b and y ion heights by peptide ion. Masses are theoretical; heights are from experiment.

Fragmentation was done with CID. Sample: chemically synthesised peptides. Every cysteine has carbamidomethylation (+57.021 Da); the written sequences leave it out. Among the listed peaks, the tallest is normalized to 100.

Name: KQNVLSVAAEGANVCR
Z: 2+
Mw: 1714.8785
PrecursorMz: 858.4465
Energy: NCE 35
x: [257.161,335.150,371.204,420.751,434.218,456.269,470.272,474.222,523.756,548.261,549.301,567.272,583.356,619.298,623.814,670.388,673.348,676.320,691.375,730.370,769.457,771.391,794.399,805.362,840.494,876.399,911.531,947.436,1040.573,1046.505,1097.595,1133.537,1168.632,1246.621,1282.675,1345.689,1381.743,1459.732,1541.774,1587.791]
RelativeIntensity: [2,4,2,1,4,2,8,1,1,12,6,3,19,5,1,8,1,59,3,3,30,2,20,44,73,47,11,100,22,41,5,91,8,65,4,9,4,25,6,8]
annotation: ["b2","y2","b3","b8^2+","y3","b9^2+","b4","y9^2+","y10^2+","y4","b11^2+","y11^2+","b5","y5","y12^2+","b6","y13^2+","y6","b14^2+","y14^2+","b7","b15^2+","y15^2+","y7","b8","y8","b9","y9","b10","y10","b11","y11","b12","y12","b13","y13","b14","y14","b15","y15"]

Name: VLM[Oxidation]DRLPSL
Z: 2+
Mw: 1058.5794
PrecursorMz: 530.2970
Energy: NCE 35
x: [213.160,219.134,316.165,316.187,350.703,360.195,372.707,421.234,424.221,429.271,464.750,475.222,480.763,585.372,631.323,700.399,744.407,841.460,847.434,928.492,960.518]
RelativeIntensity: [13,4,67,67,1,6,2,21,27,9,47,3,27,4,10,27,100,1,62,5,2]
annotation: ["b2","y2","b5^2+","y3","y6^2+","b3","b6^2+","b7^2+","y7^2+","y4","b8^2+","b4","y8^2+","y5","b5","y6","b6","b7","y7","b8","y8"]

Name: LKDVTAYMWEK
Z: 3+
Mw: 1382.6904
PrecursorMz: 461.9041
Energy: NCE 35
x: [147.113,179.110,228.644,231.621,242.186,276.155,279.168,297.141,314.687,357.213,378.673,396.219,414.191,456.282,462.235,464.715,514.250,554.778,557.329,571.763,593.275,619.300,628.366,635.810,756.339,791.430,827.376,922.470,928.423,1142.519]
RelativeIntensity: [6,1,1,1,3,4,13,20,29,1,100,27,40,6,1,1,1,4,21,3,82,13,52,8,55,15,17,1,1,1]
annotation: ["y1","b3^2+","b4^2+","y3^2+","b2","y2","b5^2+","y4^2+","b6^2+","b3","y5^2+","b7^2+","y6^2+","b4","y3","y7^2+","y8^2+","b9^2+","b5","y9^2+","y4","b10^2+","b6","y10^2+","y5","b7","y6","b8","y7","y9"]

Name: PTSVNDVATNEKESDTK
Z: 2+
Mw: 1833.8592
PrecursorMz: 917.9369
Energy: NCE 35
x: [286.140,363.187,385.208,450.219,499.251,526.249,579.262,611.302,614.278,628.810,668.815,693.331,707.357,713.346,725.836,775.371,784.384,794.360,818.887,836.400,869.411,885.431,950.443,999.474,1051.490,1122.527,1128.517,1221.596,1256.612,1336.623,1385.654,1450.666,1472.686,1549.734,1587.713,1636.766,1688.761,1737.814]
RelativeIntensity: [3,2,4,18,11,1,21,2,44,1,4,2,27,14,8,13,6,47,64,25,19,5,24,6,47,100,10,69,8,23,14,30,5,2,65,2,2,1]
annotation: ["b3","y3","b4","y4","b5","y9^2+","y5","y11^2+","b6","b12^2+","y12^2+","b13^2+","y6","b7","y13^2+","y14^2+","b8","b15^2+","y15^2+","y7","y16^2+","b9","y8","b10","y9","y10","b11","y11","b12","y12","b13","y13","b14","y14","b15","y15","b16","y16"]

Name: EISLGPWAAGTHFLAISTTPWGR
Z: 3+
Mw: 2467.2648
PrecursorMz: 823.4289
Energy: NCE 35
x: [232.140,243.134,258.140,308.664,330.166,359.188,402.704,418.220,443.250,459.246,494.764,500.271,515.273,551.306,597.324,610.807,616.320,684.341,693.370,717.368,740.883,743.894,772.404,776.401,783.404,804.400,807.923,832.943,843.442,854.441,876.459,917.484,925.478,926.983,936.481,977.507,982.499,985.008,988.521,1013.518,1070.060,1083.547,1101.605,1113.576,1119.073,1147.584,1220.606,1248.674,1367.674,1385.732,1480.758,1543.802,1551.795,1664.880,1685.876,1871.955]
RelativeIntensity: [1,2,2,1,2,2,1,2,3,4,1,4,48,2,9,3,25,7,4,31,7,7,12,17,5,53,12,2,12,3,12,25,5,8,4,17,4,59,19,100,22,3,5,94,3,3,2,2,1,2,1,1,1,1,1,1]
annotation: ["y2","b2","y4^2+","y5^2+","b3","y6^2+","y7^2+","y3","b4","y8^2+","y9^2+","b5","y4","y10^2+","b6","b12^2+","y5","b13^2+","y12^2+","y6","b14^2+","y13^2+","y14^2+","b15^2+","b7","y7","y15^2+","b16^2+","y16^2+","b8","b17^2+","y8","b9","b18^2+","y17^2+","b19^2+","b10","y18^2+","y9","y19^2+","y20^2+","b11","y10","y21^2+","b21^2+","b22^2+","b12","y11","b13","y12","b14","y14","b15","b16","y16","y17"]

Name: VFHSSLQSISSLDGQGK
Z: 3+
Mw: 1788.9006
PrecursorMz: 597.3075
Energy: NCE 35
x: [195.111,204.134,236.121,247.144,309.166,332.193,336.179,352.682,384.203,389.214,396.198,400.208,443.725,452.740,471.235,496.256,500.267,504.241,543.783,558.267,560.286,587.299,616.828,617.325,643.841,660.344,671.351,701.354,704.357,729.865,772.389,791.389,793.894,799.410,822.405,886.442,904.473,991.505,999.526,1086.558,1119.564,1173.590]
RelativeIntensity: [1,4,1,1,1,1,1,3,1,18,13,7,10,4,2,7,45,44,23,3,7,19,2,25,13,2,3,20,31,3,2,100,14,9,6,13,3,5,6,1,1,1]
annotation: ["y4^2+","y2","b4^2+","b2","y6^2+","y3","b6^2+","y7^2+","b3","y4","y8^2+","b7^2+","b8^2+","y9^2+","b4","y10^2+","b9^2+","y5","b10^2+","b5","y11^2+","b11^2+","y12^2+","y6","b12^2+","y13^2+","b6","b13^2+","y7","b14^2+","y15^2+","y8","b15^2+","b7","b16^2+","b8","y9","y10","b9","b10","y11","b11"]

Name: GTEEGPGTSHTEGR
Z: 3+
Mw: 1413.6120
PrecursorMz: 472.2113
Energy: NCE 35
x: [159.076,175.119,232.140,288.119,300.148,343.664,361.183,394.188,417.162,422.699,462.231,471.225,474.183,499.736,527.725,564.257,571.236,592.247,599.290,620.757,628.779,679.303,686.322,729.305,787.369,816.337,844.391,941.444,953.396,998.465]
RelativeIntensity: [5,1,3,2,2,10,1,4,12,5,15,2,1,100,1,40,1,1,2,8,84,1,2,1,1,1,1,1,1,1]
annotation: ["b2","y1","y2","b3","y5^2+","y6^2+","y3","y7^2+","b4","y8^2+","y4","y9^2+","b5","y10^2+","b11^2+","y11^2+","b6","b12^2+","y5","b13^2+","y12^2+","y13^2+","y6","b8","y7","b9","y8","y9","b10","y10"]

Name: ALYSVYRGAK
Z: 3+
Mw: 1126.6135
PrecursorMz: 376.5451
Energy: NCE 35
x: [138.089,147.113,185.128,216.140,218.150,275.171,297.672,347.206,348.192,390.722,427.232,431.272,435.224,472.253,491.261,528.795,534.292,594.336,693.404,697.356,780.436,853.457,910.478]
RelativeIntensity: [1,1,33,1,1,1,2,4,4,28,1,1,1,100,2,14,1,1,1,1,1,1,1]
annotation: ["y3^2+","y1","b2","y4^2+","y2","y3","y5^2+","y6^2+","b3","y7^2+","b7^2+","y4","b4","y8^2+","b9^2+","y9^2+","b5","y5","y6","b6","y7","b7","b8"]

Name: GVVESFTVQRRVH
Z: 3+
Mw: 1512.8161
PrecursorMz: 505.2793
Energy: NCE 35
x: [156.077,157.097,255.145,256.166,284.177,348.207,385.208,397.741,411.246,448.265,472.240,521.799,552.296,565.315,567.347,619.309,629.836,630.346,679.370,679.881,720.356,947.483]
RelativeIntensity: [1,4,1,7,1,1,4,2,1,5,2,11,1,49,1,1,54,43,93,100,1,1]
annotation: ["y1","b2","y2","b3","y4^2+","y5^2+","b4","y6^2+","y3","y7^2+","b5","y8^2+","b10^2+","y9^2+","y4","b6","y10^2+","b11^2+","y11^2+","b12^2+","b7","b9"]

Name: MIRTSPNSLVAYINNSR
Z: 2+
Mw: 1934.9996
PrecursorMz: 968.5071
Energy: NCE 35
x: [376.194,401.233,444.224,490.237,502.281,525.291,550.300,585.819,589.313,603.321,667.350,674.354,686.365,766.384,768.394,780.914,800.408,837.421,846.445,881.451,887.440,902.987,936.490,1000.524,1049.574,1099.593,1136.606,1170.630,1250.649,1333.693,1347.702,1434.734,1446.777,1535.781,1560.820,1674.863,1691.882,1761.895]
RelativeIntensity: [6,8,2,11,6,1,1,9,7,4,2,4,2,27,2,7,12,59,19,9,2,8,100,14,16,24,21,30,9,30,53,32,26,33,9,12,2,8]
annotation: ["y3","b3","b8^2+","y4","b4","y9^2+","b10^2+","b11^2+","b5","y5","b12^2+","y12^2+","b6","y6","y14^2+","b14^2+","b7","y7","y15^2+","b16^2+","b8","y16^2+","y8","b9","y9","b10","y10","b11","y11","b12","y12","y13","b13","y14","b14","b15","y15","b16"]

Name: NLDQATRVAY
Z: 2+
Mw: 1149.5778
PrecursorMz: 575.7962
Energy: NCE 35
x: [182.081,228.134,253.118,343.161,352.187,400.206,404.719,449.741,471.220,485.259,508.288,518.775,542.257,609.336,643.305,680.373,799.406,808.431,898.474,923.458,969.511,1036.542]
RelativeIntensity: [12,9,16,3,6,10,1,44,24,100,12,1,7,13,5,11,22,8,35,24,36,1]
annotation: ["y1","b2","y2","b3","y3","b7^2+","y7^2+","b8^2+","b4","b9^2+","y4","y9^2+","b5","y5","b6","y6","b7","y7","b8","y8","b9","y9"]

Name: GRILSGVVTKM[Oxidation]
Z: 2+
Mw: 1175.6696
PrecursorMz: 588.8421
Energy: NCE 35
x: [166.053,214.130,264.169,294.148,297.170,327.214,342.214,369.197,391.748,395.196,440.298,442.272,482.281,494.264,506.319,527.330,560.331,584.352,650.354,683.420,737.386,782.488,850.470,883.536,963.554,1011.631]
RelativeIntensity: [1,2,1,12,1,1,1,1,1,24,6,6,1,10,3,4,1,1,3,34,5,100,1,66,3,34]
annotation: ["y1","b2","b5^2+","y2","y5^2+","b3","b7^2+","y7^2+","b8^2+","y3","b4","b9^2+","y9^2+","y4","b10^2+","b5","y10^2+","b6","y6","b7","y7","b8","y8","b9","y9","b10"]

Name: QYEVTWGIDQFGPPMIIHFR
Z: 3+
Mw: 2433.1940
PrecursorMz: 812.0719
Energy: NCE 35
x: [230.127,292.129,322.187,343.211,408.731,421.172,457.257,459.246,505.784,520.240,534.295,572.330,607.829,621.288,671.858,685.414,729.372,785.914,816.455,864.389,907.464,913.508,957.988,1007.522,1010.560,1057.014,1067.582,1072.043,1092.500,1130.548,1153.575,1214.650,1342.709,1367.627,1424.648,1457.736,1521.701,1749.794]
RelativeIntensity: [1,2,5,3,2,4,7,10,24,4,22,13,8,4,14,12,36,33,1,3,60,21,100,31,26,9,20,19,12,14,10,9,2,1,1,3,1,1]
annotation: ["y3^2+","b2","y2","y5^2+","y6^2+","b3","y7^2+","y3","y8^2+","b4","y9^2+","y4","y10^2+","b5","y11^2+","y5","y12^2+","y13^2+","y6","b7","y15^2+","y7","y16^2+","y17^2+","y8","b18^2+","y9","y18^2+","b9","b19^2+","y19^2+","y10","y11","b11","b12","y12","b13","b15"]

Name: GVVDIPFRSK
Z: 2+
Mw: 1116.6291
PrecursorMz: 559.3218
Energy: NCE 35
x: [157.097,234.145,256.166,317.687,371.193,374.229,390.246,431.743,442.753,481.277,484.277,486.269,530.811,537.314,581.329,634.367,728.398,747.451,862.478,884.499,961.547,971.531,1060.615]
RelativeIntensity: [1,1,4,3,20,10,2,8,1,30,16,1,3,4,1,100,1,24,15,2,5,1,1]
annotation: ["b2","y2","b3","y5^2+","b4","y6^2+","y3","y7^2+","b8^2+","y8^2+","b5","b9^2+","y9^2+","y4","b6","y5","b7","y6","y7","b8","y8","b9","y9"]